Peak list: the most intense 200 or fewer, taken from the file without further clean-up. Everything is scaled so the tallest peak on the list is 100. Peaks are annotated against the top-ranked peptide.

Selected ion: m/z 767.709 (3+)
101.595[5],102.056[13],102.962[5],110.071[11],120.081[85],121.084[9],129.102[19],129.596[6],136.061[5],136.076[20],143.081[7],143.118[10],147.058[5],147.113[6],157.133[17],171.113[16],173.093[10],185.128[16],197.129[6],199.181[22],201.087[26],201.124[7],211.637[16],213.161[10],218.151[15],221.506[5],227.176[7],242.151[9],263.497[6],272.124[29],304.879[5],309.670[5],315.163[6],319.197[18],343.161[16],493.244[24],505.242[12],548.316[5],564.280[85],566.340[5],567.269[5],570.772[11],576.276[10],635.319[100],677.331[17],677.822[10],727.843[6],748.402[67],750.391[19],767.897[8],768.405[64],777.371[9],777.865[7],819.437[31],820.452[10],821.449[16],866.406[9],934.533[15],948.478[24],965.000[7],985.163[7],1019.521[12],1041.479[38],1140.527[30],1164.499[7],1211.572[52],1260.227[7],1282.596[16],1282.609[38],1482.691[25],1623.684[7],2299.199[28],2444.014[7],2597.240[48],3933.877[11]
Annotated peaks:
- 147.113: y1
- 1140.527: y12
- 570.772: y12^2
- 1211.572: y13
- 1282.609: y14
- 677.331: y15^2
- 948.478: b9
- 1019.521: b10
- 129.102: y1-H2O
- 102.056: immonium E
- 136.076: immonium Y
Proposed sequence: YAEKQAGSLAAAYSGMGAVGGN(deam)VK
How sure: 0.55
Measured neutral mass: 2300.105 Da

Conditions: Sample: Bacillus subtilis subsp. subtilis str. 168. The sample: strain: 168. The digest was prepared with trypsin. The instrument was Q Exactive.